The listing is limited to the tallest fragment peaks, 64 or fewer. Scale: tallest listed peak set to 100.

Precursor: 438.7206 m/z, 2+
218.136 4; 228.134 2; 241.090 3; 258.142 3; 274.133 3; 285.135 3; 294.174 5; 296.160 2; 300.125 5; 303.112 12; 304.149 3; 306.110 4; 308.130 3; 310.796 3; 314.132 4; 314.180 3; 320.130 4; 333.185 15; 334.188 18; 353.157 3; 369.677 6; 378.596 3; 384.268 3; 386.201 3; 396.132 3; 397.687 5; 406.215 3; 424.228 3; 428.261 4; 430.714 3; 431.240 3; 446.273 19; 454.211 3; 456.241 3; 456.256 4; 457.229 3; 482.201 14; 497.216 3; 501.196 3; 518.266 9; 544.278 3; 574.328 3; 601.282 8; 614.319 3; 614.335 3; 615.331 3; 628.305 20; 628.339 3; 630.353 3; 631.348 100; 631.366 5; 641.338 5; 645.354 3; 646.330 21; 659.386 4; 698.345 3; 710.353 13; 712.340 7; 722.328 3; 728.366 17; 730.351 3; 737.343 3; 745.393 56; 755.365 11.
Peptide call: MNGQISAR (prob. 99%)
Monoisotopic mass: 875.4283 Da
Precursor mass error: -1.9 ppm
Cleavages seen: 5 of 7
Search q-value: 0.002
Taxon: Caulobacter vibrioides
Cleavage: one end was not made by the enzyme
Residues whose order the peaks leave open: S6-R8
Peak annotations: 333.185 = y3 | 446.273 = y4 | 574.328 = y5 | 631.348 = y6 | 745.393 = y7 | 303.112 = b3 | 428.261 = y4-H2O | 614.319 = y6-NH3 | 728.366 = y7-NH3 | 386.201 = GQIS internal

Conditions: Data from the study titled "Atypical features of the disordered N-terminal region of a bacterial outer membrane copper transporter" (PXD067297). The sample is from Caulobacter vibrioides NA1000. Sample conditions: strain: NA1000; medium: PYE. The peptides result from digestion with trypsin. Note that the instrument was timsTOF Pro.